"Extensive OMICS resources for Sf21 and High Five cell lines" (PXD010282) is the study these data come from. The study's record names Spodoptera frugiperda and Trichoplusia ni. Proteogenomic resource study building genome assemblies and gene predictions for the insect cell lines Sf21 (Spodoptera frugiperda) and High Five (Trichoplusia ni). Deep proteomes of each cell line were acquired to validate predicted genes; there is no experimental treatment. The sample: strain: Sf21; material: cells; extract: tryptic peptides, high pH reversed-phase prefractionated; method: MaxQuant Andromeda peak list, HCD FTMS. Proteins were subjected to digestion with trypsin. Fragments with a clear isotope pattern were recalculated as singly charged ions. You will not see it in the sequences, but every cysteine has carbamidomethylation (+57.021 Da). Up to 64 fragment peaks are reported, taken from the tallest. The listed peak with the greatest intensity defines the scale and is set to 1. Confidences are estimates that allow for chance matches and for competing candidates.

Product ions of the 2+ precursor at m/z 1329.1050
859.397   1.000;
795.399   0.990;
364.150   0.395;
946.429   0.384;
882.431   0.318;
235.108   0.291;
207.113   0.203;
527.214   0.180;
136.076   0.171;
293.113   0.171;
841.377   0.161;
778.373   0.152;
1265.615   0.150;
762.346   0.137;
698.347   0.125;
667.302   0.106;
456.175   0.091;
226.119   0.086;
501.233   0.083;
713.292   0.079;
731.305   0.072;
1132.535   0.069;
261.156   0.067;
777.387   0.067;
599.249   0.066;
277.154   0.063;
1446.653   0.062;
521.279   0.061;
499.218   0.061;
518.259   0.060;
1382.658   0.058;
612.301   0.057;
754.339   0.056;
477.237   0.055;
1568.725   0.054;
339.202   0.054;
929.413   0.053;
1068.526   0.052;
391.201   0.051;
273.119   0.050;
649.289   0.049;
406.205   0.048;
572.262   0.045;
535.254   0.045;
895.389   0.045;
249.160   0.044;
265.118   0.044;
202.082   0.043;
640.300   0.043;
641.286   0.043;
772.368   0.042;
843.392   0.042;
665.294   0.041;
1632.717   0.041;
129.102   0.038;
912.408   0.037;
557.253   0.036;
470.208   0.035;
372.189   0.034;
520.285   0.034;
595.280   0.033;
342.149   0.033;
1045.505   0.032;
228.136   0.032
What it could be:
  AYEYINSALDAGEQSVSPPM[Oxidation]QENK (confidence 0.99)
Formula: C113H173N29O43S
Protein match: MICOS complex subunit MIC13 (LOC118268096, A0A9R0D2Y1)
Protein positions: 98-121
Observed mass: 2656.195 Da
Fragment ions: y7 (859.397), y7-CH4SO (795.399), b3 (364.150), y8 (946.429), y8-CH4SO (882.431), b2 (235.108), a2 (207.113), b4 (527.214), imm. Y (136.076), internal YE (293.113), b7 (841.377), y6 (762.346), y6-CH4SO (698.347), internal YEY (456.175), y4-NH3 (501.233), internal PPM[Oxidation]QEN (713.292), y10 (1132.535), y2 (261.156), internal PPM[Oxidation]QE (599.249), internal YI (277.154), y13 (1446.653), a4 (499.218), y4 (518.259), y13-CH4SO (1382.658), a5 (612.301), b6 (754.339), y15-CH4SO (1568.725), y10-CH4SO (1068.526), internal YIN (391.201), internal NSA (273.119), b8-NH3 (895.389), internal YI-CO (249.160), internal YE-CO (265.118), internal NS (202.082), b5 (640.300), y5 (665.294), y15 (1632.717), y1-H2O (129.102), b8 (912.408), internal PPM[Oxidation]Q (470.208), y3-H2O (372.189), internal PPM[Oxidation] (342.149), y9 (1045.505), internal IN (228.136)